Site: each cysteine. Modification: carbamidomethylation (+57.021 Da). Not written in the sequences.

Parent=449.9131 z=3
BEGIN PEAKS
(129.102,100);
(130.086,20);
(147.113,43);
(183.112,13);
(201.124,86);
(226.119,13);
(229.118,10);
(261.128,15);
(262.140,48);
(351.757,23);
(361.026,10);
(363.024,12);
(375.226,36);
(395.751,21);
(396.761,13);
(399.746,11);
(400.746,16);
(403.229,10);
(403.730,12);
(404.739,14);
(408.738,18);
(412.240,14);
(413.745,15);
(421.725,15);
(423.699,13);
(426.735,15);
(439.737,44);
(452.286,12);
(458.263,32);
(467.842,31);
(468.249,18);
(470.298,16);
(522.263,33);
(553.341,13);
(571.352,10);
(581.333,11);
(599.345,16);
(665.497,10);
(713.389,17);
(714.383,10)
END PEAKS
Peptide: DIKLENLM[+15.9949]LDK 50%; DLKLENLM[+15.9949]LDK 50%
I/L variants: identical fragment masses.
Measured neutral mass: 1346.717 Da
Peak annotations (first sequence): 147.113 y1; 262.140 y2; 375.226 y3; 522.263 y4; 229.118 b2; 470.298 b4; 599.345 b5; 713.389 b6; 413.745 b7^2; 129.102 y1-H2O; 130.086 y1-NH3; 458.263 y4-CH4SO; 452.286 b4-H2O; 581.333 b5-H2O; 404.739 b7-H2O^2; 201.124 a2; 571.352 a5; 261.128 internal LM[+15.9949]

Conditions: Species sampled: Homo sapiens. The sample: strain: HEK293T; material: cells; genotype: HA-AKT1 overexpression; time: 48 h post transfection; extract: HA immunoprecipitation, AKT1 gel band. enzyme=trypsin. Fragmentation by HCD; spectra measured on Orbitrap Fusion Lumos.